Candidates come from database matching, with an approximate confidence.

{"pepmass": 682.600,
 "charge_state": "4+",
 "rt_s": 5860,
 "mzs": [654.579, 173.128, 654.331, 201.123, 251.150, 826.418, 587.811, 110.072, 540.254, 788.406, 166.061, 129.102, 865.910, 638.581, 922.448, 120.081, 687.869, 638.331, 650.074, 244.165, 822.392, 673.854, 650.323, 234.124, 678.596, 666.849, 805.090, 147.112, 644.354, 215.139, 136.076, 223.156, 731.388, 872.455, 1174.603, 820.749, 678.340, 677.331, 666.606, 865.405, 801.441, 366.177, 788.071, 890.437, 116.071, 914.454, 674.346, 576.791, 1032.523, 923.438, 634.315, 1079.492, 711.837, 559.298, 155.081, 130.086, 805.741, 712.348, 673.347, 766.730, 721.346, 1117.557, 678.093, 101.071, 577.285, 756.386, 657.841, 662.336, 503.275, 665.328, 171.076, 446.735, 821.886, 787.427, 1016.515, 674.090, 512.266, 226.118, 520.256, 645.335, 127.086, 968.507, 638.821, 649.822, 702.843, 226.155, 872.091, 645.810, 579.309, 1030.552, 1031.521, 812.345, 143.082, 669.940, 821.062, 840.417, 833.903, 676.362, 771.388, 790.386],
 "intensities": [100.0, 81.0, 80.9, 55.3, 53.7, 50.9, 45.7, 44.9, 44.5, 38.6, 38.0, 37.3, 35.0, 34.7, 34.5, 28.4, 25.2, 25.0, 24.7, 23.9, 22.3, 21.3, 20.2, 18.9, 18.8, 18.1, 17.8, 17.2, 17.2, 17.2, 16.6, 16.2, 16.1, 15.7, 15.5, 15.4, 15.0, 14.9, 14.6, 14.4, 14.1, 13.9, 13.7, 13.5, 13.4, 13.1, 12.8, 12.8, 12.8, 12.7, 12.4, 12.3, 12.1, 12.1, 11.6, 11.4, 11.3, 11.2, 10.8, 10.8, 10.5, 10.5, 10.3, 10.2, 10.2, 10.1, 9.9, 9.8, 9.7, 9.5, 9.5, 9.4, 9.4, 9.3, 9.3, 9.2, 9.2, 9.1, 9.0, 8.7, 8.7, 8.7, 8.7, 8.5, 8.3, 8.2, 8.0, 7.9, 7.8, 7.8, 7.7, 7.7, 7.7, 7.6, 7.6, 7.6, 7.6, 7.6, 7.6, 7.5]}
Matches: {"IHDLREQLM(ox)NSSLGSGTASLRSNPK": "near certain"}
Formula: C112H191N37O40S | Theoretical neutral mass: 2726.3770 Da | Share of listed intensity explained: 42% | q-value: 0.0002 | Taxon: Homo sapiens | Residues whose order the peaks leave open: L4-Q7, G16-N23
Matched peaks:
mz,ion
654.579,y24++++ M+1
654.331,y24++++
251.150,b2
826.418,y23+++
587.811,y12++
110.072,Imm-H
788.406,y16++
129.102,y1-H2O
687.869,y14++
244.165,y2
678.596,precursor-NH3++++ M+1
147.112,y1
644.354,y13++
223.156,a2
731.388,y15++
1174.603,y12
678.340,precursor-NH3++++
677.331,b11++
366.177,b3
788.071,y22+++
576.791,b9++
711.837,b12-H2O++
559.298,y11++
130.086,y1-NH3
678.093,precursor-H2O++++
101.071,Imm-Q
503.275,b8++
446.735,b7++
226.155,y2-H2O
1030.552,y10
840.417,b15-H2O++

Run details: The sample derives from Homo sapiens. Sarkosyl-insoluble pellets dissolved in hexafluoroisopropanol, dried, reduced/alkylated in urea, digested with Lys-C then trypsin, desalted on C18/Poros R3 stage tips; label-free LC-MS/MS on Q Exactive Plus Orbitrap. Enzyme: trypsin. The data were collected using HCD fragmentation.